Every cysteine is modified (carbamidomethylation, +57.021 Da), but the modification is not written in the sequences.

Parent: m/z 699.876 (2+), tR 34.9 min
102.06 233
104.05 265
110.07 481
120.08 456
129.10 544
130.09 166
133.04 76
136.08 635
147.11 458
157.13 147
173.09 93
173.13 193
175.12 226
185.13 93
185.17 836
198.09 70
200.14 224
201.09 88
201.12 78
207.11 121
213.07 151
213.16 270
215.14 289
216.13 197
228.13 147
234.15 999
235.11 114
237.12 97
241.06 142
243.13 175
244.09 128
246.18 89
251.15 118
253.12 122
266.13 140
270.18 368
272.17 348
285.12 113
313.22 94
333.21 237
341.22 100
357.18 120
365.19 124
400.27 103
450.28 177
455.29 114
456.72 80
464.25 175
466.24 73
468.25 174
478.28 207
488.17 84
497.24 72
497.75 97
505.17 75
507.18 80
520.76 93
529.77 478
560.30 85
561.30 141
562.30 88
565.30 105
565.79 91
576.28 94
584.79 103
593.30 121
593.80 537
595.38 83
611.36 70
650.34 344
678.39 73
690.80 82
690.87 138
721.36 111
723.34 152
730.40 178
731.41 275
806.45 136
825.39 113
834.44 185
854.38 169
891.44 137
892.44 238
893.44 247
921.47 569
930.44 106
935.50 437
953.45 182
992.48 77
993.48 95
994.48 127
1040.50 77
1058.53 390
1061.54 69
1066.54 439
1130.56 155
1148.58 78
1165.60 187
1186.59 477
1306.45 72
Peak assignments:
147.11	y_1 +K
234.15	y_2 +S
333.21	y_3 +V
464.25	y_4 +M
593.30	y_5 +E
721.36	y_6 +Q
834.44	y_7 +L
921.47	y_8 +S
1058.53	y_9 +H
529.77	y_9++
1186.59	y_11 +GA
593.80	y_11++
650.34	y_12++ +I
213.16	b_2 +VI
270.18	b_3 +G
341.22	b_4 +A
478.28	b_5 +H
565.30	b_6 +S
678.39	b_7 +L
806.45	b_8 +Q
935.50	b_9 +E
468.25	b_9++
1066.54	b_10 +M
1165.60	b_11 +V
129.10	y_1-H2O
130.09	y_1-NH3
216.13	y_2-H2O
520.76	y_9-H2O++
584.79	y_11-H2O++
1148.58	b_11-NH3
185.17	a_2
313.22	a_4
450.28	a_5
690.87	precursor-H2O++
173.13	int SL-CO
201.12	int SL
266.13	int GAH
466.24	int HSLQ
102.06	immonium E
104.05	immonium M
110.07	immonium H
Candidate peptides:
#1 VIGAHSLQEMVSK (confidence 0.99)
Mods: none; Formula: C60H103N17O19S; Monoisotopic mass: 1397.7337 Da; Cleavages seen: 12 of 12; Measured neutral mass: 1397.737 Da; Stretches of unproven order: none

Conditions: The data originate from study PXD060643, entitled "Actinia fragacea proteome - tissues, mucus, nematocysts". Sample from Actinia fragacea. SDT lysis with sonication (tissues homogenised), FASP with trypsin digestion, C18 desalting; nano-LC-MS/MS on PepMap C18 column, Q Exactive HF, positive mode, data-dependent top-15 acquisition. Experimental condition: extract: SDT buffer protein extract, trypsin digest. Peptides were produced with trypsin as the protease. Instrument = Q Exactive HF; fragmentation = HCD.